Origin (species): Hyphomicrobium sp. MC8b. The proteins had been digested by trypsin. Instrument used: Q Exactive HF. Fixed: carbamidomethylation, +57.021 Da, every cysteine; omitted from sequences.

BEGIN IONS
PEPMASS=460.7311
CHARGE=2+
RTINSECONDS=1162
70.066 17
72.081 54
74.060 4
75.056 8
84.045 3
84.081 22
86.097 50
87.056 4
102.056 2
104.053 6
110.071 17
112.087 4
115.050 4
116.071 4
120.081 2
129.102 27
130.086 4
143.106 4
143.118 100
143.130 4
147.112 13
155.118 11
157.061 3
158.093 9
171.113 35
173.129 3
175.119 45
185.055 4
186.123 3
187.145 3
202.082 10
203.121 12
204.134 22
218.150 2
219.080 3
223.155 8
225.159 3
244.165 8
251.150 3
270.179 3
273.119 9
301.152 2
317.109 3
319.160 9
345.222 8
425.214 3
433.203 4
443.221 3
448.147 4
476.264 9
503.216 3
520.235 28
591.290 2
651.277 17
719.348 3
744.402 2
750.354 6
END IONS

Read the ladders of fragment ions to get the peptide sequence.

With a charge of 2+, the precursor at m/z 460.7311 amounts to 919.448 Da as a neutral molecule.

y ladder as read from the C-terminus, with water plus a proton (19.018) as the base:
y1 147.112: +128.094 = K
y2 204.134: +57.022 = G
y3 319.160: +115.026 = D
y4 433.203: +114.043 = N
y5 520.235: +87.032 = S
y6 651.277: +131.042 = M
Final y -> MH+: 269.18 = a gap, perhaps L/I + R

We read the b series from the N-terminus, starting from a proton (1.007):
b2 171.113: +170.106 = a gap, perhaps A + V, or G + L/I
b3 270.179: +99.066 = V

Together the steps give {170.106}VMSNDGK, with each open stretch written as its mass.

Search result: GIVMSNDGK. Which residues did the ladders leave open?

GI accounts for the 170.106 gap (calc. 170.106).
Total: 919.443 Da calculated, 919.448 Da from the precursor.

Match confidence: near certain, 99%
Interpreted peaks: y1 at 147.112, y2 at 204.134, y3 at 319.160, y4 at 433.203, y5 at 520.235, y6 at 651.277, b2 at 171.113, b3 at 270.179, y1-H2O at 129.102, y1-NH3 at 130.086, y2-H2O at 186.123, y3-H2O at 301.152, a2 at 143.118, int SN at 202.082, int MS at 219.080, int SND at 317.109, int MSND at 448.147, V immonium at 72.081, K-NH3 immonium at 84.081, L/I immonium at 86.097, N immonium at 87.056, M immonium at 104.053